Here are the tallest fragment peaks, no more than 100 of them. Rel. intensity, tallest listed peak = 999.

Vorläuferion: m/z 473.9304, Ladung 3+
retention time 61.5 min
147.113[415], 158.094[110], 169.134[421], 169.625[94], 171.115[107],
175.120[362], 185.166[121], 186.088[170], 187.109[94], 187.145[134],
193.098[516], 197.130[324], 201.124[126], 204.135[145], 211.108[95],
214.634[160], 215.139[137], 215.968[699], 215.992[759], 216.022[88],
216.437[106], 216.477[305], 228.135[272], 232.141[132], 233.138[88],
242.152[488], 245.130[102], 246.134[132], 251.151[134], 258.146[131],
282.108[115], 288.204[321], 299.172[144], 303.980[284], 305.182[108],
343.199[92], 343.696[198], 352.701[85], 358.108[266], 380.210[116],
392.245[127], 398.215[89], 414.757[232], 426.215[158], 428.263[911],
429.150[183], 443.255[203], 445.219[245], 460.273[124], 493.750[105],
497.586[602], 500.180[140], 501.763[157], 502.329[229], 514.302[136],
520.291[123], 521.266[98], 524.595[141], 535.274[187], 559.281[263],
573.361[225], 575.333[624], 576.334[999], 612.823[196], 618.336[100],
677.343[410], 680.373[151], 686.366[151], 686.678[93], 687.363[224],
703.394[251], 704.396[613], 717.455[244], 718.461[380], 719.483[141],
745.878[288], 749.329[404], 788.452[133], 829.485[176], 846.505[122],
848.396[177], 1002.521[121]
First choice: HLFHPEQLITGK, probability 0.90
Mass error: +1.6 ppm
Intensity explained: 12%
Bond coverage: 9 of 11
Organism: Bos taurus
Neutral mass: 1418.769 Da
Explained peaks:
147.113  y1
187.109  y2-NH3
201.124  y4-NH3²⁺
204.135  y2
233.138  b2-H2O
251.151  b2
305.182  y3
380.210  b3-H2O
398.215  b3
443.255  y8²⁺
445.219  b7²⁺
501.763  b8²⁺
535.274  b4
788.452  y7
1002.521  b8

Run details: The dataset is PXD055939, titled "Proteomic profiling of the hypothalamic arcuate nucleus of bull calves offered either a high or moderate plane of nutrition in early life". Taxonomy: Bos taurus. Conditions of this sample: material: hypothalamic arcuate nucleus. Proteolysis was carried out with trypsin. Fragmentation was carried out by HCD, with Q Exactive HF as the instrument.